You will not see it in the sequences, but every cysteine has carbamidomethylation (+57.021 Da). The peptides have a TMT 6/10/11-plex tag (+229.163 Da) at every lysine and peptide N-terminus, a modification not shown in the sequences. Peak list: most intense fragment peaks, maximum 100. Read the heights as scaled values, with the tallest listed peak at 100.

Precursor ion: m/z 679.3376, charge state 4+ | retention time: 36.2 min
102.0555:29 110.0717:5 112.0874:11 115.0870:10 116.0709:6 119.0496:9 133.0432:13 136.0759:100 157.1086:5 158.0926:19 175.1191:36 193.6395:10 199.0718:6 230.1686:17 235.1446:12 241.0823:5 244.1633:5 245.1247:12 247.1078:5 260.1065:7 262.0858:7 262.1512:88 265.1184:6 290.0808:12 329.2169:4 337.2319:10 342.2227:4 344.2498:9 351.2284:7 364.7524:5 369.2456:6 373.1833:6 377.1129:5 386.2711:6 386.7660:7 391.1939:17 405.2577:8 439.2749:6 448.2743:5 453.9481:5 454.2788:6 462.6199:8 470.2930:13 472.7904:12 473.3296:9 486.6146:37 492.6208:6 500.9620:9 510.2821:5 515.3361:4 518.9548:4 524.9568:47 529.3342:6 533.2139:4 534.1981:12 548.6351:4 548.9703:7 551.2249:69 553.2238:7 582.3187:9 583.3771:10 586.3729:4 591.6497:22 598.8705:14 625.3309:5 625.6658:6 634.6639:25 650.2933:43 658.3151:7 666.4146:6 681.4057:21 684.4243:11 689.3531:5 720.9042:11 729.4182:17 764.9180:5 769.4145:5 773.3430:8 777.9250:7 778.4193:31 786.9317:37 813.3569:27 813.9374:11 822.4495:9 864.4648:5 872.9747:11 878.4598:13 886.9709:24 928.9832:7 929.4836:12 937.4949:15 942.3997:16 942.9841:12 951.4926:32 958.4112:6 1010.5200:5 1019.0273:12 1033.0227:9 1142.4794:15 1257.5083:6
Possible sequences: {"RTLTVSGLREDDAEEYVCESR": 0.99}
Chemical formula: C109[13C]4H185N32[15N]O42S
Monoisotopic mass: 2713.3180 Da
Precursor error: +1.2 ppm
Intensity explained: 76%
Cleavages seen: 17 of 20
Stretches of unproven order: L3-T4, V5-G7
Assigned peaks: 136.0759 Y immonium | 262.1512 y_2 | 551.2249 y_4 | 524.9568 b_12+++ | 650.2933 y_5 | 486.6146 b_11+++ | 786.9317 b_12++ | 175.1191 y_1 | 951.4926 b_15++ | 778.4193 b_12-NH3++ | 102.0555 E immonium | 813.3569 y_6 | 634.6639 b_15+++ | 886.9709 b_14++ | 591.6497 b_14+++ | 158.0926 y_1-NH3 | 729.4182 b_11++ | 230.1686 cleaved tag | 391.1939 y_3 | 942.3997 y_7 | 1142.4794 y_9 | 598.8705 b_9-NH3++ | 133.0432 C(cam) immonium | 878.4598 b_14-NH3++ | 470.2930 b_2-NH3 | 534.1981 y_4-NH3 | 290.0808 int CE | 472.7904 b_7++ | 942.9841 b_15-NH3++ | 245.1247 y_2-NH3 | 720.9042 b_11-NH3++ | 813.9374 b_13-NH3++ | 684.4243 b_4-NH3 | 112.0874 R-NH3 immonium | 583.3771 b_3-NH3 | 193.6395 b_1++ | 822.4495 b_13++ | 1033.0227 b_16++ | 405.2577 b_9+++ | 548.9703 b_13+++ isotope | 351.2284 b_4++ | 777.9250 b_12-H2O++ | 260.1065 int VC | 262.0858 int CE-CO | 529.3342 b_8++ | 373.1833 y_3-H2O | 1257.5083 y_10 | 386.2711 b_1 | 244.1633 b_2++ | 377.1129 int CES | 448.2743 b_10+++ | 157.1086 y_1-H2O | 342.2227 b_4-H2O++ | 548.6351 b_13+++ | 533.2139 y_4-H2O

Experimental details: Taxonomy: Mus musculus. The sample: strain: C57BL/6 background; material: tibialis anterior muscle; health: mixed: healthy and Duchenne muscular dystrophy models; multiplexed genotypes: wild type, mdx, mdx52 (3 mice each); fraction: IEF fraction 47. For digestion, trypsin was used. Mass spectrometer: Q Exactive. Fragmentation method: HCD.